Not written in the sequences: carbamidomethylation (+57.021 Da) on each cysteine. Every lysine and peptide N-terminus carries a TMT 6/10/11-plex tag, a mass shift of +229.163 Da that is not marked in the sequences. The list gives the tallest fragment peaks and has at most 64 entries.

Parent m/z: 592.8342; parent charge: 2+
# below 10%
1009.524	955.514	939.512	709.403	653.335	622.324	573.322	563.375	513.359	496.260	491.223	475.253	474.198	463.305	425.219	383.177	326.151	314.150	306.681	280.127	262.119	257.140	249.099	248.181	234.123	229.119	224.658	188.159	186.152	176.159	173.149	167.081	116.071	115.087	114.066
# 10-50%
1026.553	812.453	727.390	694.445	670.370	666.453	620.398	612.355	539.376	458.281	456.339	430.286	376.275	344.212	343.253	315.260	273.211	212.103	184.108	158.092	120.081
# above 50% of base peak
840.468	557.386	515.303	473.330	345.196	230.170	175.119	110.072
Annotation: 175.119 [y1 +R], 573.322 [y5], 670.370 [y6 +P], 727.390 [y7 +G], 840.468 [y8 +L], 345.196 [b1 +D], 458.281 [b2 +L], 515.303 [b3 +G], 612.355 [b4 +P], 709.403 [b5 +P], 939.512 [b7 +MV], 158.092 [y1-NH3], 430.286 [a2], 326.151 [PPM internal], 383.177 [GPPM internal], 425.219 [PPMV internal], 496.260 [PPMVA internal], 230.170 [whole tag]
Proposed peptide: DLGPPMVAR [confident]
Mods: only the fixed ones; Calculated mass: 1183.6586 Da; Mass error: -4.0 ppm; Intensity explained: 44%; Cleavages seen: 7 of 8; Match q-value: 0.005; From protein: Epithelial discoidin domain-containing receptor 1 (DDR1, Q08345); Location: 154-162; Precursor neutral mass: 1183.654 Da; Order taken from the database: M6-V7

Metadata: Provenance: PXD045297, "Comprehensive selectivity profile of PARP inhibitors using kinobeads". The sample was prepared from Homo sapiens. Enzyme: trypsin.